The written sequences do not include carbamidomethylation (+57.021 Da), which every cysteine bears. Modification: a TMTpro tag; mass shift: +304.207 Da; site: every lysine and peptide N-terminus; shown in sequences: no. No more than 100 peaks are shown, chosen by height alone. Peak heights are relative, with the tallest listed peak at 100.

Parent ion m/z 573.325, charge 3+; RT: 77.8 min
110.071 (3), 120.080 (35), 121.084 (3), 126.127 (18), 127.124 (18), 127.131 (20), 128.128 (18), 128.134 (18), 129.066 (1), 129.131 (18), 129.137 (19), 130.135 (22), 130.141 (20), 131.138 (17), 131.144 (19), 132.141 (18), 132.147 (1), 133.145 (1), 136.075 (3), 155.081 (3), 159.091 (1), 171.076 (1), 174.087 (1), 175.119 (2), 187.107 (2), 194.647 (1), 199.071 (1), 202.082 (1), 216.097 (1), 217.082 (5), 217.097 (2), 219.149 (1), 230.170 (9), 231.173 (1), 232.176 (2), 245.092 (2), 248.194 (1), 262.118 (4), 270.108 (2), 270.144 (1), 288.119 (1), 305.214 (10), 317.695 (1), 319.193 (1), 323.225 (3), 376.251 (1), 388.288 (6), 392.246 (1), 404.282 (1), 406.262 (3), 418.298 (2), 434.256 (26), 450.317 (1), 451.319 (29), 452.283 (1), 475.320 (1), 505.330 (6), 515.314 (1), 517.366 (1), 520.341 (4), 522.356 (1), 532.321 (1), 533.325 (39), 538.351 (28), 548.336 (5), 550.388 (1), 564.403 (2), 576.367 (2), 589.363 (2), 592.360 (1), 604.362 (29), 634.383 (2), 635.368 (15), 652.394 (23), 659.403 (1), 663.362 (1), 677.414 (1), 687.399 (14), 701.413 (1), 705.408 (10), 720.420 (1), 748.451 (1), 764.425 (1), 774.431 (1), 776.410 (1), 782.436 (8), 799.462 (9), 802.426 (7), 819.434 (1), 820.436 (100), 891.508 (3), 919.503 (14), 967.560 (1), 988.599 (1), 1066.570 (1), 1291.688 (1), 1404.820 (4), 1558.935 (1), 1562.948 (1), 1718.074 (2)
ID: EVATDVFNSK 0.99
Mods: only the fixed ones
Theoretical neutral mass: 1716.9543 Da
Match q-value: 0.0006
Organism: Mus musculus
Residues whose order the peaks leave open: none
Assignments: 820.436 b5, 533.325 b2, 120.080 imm. F, 451.319 y1, 604.362 b3, 538.351 y2, 434.256 b1, 652.394 y3, 130.135 tag reporter, 130.141 tag reporter, 127.131 tag reporter, 131.144 tag reporter, 129.137 tag reporter, 128.134 tag reporter, 126.127 tag reporter, 127.124 tag reporter, 129.131 tag reporter, 132.141 tag reporter, 128.128 tag reporter, 131.138 tag reporter, 635.368 y3-NH3, 687.399 b4-H2O, 919.503 b6, 705.408 b4, 305.214 whole tag, 799.462 y4, 782.436 y4-NH3, 802.426 b5-H2O, 505.330 a2, 217.082 TD internal, 520.341 y2-H2O, 262.118 FN internal, 406.262 a1, 891.508 a6, 121.084 imm. F isotope, 270.108 ATD-H2O internal, 634.383 y3-H2O, 576.367 a3, 515.314 b2-H2O, 202.082 NS internal, 317.695 y3-H2O^2+, 677.414 a4, 199.071 TD-H2O internal, 132.147 tag reporter, 133.145 tag reporter, 288.119 ATD internal, 174.087 NS-CO internal, 1066.570 b7

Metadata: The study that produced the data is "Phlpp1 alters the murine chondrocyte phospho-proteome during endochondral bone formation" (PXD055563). Material from Mus musculus was analysed. The sample: material: chondrocytes; extract: total protein (unenriched); fraction: 03. The digestion used trypsin. Acquisition instrument: Orbitrap Fusion Lumos.